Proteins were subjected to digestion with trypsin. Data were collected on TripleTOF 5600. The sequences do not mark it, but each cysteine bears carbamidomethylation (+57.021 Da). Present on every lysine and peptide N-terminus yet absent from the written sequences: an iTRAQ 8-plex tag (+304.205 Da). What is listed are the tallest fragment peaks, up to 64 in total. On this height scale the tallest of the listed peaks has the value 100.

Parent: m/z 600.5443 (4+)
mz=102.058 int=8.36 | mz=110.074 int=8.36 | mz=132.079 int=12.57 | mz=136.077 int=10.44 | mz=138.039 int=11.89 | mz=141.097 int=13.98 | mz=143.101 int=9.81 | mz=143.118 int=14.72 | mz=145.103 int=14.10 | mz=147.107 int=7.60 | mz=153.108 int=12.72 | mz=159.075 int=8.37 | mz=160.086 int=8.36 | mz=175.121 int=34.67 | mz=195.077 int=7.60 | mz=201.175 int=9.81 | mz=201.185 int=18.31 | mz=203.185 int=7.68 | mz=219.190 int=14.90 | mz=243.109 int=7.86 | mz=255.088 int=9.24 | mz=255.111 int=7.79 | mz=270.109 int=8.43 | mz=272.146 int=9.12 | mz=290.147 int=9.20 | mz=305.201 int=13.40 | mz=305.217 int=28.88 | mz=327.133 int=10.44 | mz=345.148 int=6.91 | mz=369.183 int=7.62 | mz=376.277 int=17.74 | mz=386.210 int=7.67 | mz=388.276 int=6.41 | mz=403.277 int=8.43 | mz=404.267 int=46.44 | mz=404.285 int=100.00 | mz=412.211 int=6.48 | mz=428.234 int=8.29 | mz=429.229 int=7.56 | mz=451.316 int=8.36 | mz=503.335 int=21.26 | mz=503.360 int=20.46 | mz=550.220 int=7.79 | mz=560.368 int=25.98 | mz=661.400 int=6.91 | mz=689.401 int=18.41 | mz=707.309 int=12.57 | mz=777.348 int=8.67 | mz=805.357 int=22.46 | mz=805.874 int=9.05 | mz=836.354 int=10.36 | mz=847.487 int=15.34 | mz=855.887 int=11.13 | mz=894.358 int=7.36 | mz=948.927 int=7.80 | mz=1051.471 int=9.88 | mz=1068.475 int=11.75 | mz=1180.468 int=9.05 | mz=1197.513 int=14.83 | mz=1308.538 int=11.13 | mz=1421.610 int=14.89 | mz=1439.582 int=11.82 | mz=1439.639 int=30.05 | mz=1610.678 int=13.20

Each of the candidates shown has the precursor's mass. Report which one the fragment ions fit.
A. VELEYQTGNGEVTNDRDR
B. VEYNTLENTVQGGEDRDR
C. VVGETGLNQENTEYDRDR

C - VVGETGLNQENTEYDRDR.

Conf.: firm, 99%
Marked peaks: imm Y at 136.077 | int TG at 159.075 | y1 at 175.121 | int NQ at 243.109 | y2 at 290.147 | b1 at 404.285 | y3-H2O at 428.234 | y3-NH3 at 429.229 | b3 at 560.368 | b4 at 689.401 | y5-NH3 at 707.309 | y13++ at 805.357 | y6-NH3 at 836.354 | b6 at 847.487 | y14++ at 855.887 | y16++ at 948.927 | y8 at 1068.475 | y9-NH3 at 1180.468 | y9 at 1197.513 | y10-NH3 at 1308.538 | y11-H2O at 1421.610 | y11 at 1439.639